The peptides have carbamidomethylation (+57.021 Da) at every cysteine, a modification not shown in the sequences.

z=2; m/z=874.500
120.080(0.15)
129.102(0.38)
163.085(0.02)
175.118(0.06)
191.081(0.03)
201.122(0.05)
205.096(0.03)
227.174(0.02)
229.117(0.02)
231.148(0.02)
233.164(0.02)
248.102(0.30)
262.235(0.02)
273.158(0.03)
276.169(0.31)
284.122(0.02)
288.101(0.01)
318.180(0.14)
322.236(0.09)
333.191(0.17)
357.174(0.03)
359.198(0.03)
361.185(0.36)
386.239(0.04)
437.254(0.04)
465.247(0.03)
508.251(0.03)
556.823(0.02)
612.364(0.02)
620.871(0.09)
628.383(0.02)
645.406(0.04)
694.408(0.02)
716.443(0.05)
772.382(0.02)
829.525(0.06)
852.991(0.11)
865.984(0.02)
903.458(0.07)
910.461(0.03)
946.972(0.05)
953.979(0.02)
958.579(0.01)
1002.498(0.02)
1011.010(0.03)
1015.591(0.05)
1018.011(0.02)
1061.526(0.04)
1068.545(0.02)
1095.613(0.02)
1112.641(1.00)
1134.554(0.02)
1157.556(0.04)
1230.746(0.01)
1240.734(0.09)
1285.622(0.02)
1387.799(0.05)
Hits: {"(carb)-FGLFKPGEIAPLLFR": 0.99}
Modifications: carbamylation on the N-terminus | Theoretical neutral mass: 1746.9821 Da | Matched intensity: 70% | Precursor neutral mass: 1746.985 Da
Annotation:
120.080(0.15) <immonium F>
129.102(0.38) <unassigned>
163.085(0.02) <a(1)>
175.118(0.06) <y(1)>
191.081(0.03) <b(1)>
201.122(0.05) <unassigned>
205.096(0.03) <unassigned>
227.174(0.02) <internal LL>
229.117(0.02) <unassigned>
231.148(0.02) <unassigned>
233.164(0.02) <unassigned>
248.102(0.30) <b(2)>
262.235(0.02) <unassigned>
273.158(0.03) <unassigned>
276.169(0.31) <internal FK>
284.122(0.02) <internal PGE>
288.101(0.01) <unassigned>
318.180(0.14) <internal GLF>
322.236(0.09) <unassigned>
333.191(0.17) <a(3)>
357.174(0.03) <unassigned>
359.198(0.03) <unassigned>
361.185(0.36) <b(3)>
386.239(0.04) <unassigned>
437.254(0.04) <unassigned>
465.247(0.03) <unassigned>
508.251(0.03) <b(4)>
556.823(0.02) <y(10)^2+>
612.364(0.02) <y(11)-NH3^2+>
620.871(0.09) <y(11)^2+>
628.383(0.02) <y(5)-NH3>
645.406(0.04) <y(5)>
694.408(0.02) <y(12)^2+>
716.443(0.05) <y(6)>
772.382(0.02) <unassigned>
829.525(0.06) <y(7)>
852.991(0.11) <unassigned>
865.984(0.02) <parent-NH3^2+>
903.458(0.07) <unassigned>
910.461(0.03) <unassigned>
946.972(0.05) <unassigned>
953.979(0.02) <unassigned>
958.579(0.01) <unassigned>
1002.498(0.02) <unassigned>
1011.010(0.03) <unassigned>
1015.591(0.05) <y(9)>
1018.011(0.02) <unassigned>
1061.526(0.04) <unassigned>
1068.545(0.02) <unassigned>
1095.613(0.02) <y(10)-NH3>
1112.641(1.00) <y(10)>
1134.554(0.02) <unassigned>
1157.556(0.04) <unassigned>
1230.746(0.01) <unassigned>
1240.734(0.09) <y(11)>
1285.622(0.02) <unassigned>
1387.799(0.05) <y(12)>

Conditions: Taxon: Homo sapiens. Sample details: material: urine; clinical group: healthy; extract: protein fraction (ultrafiltration retentate, digested); fraction: fraction 3-5; method: LC-MS/MS, Q Exactive. The method of fragmentation was HCD.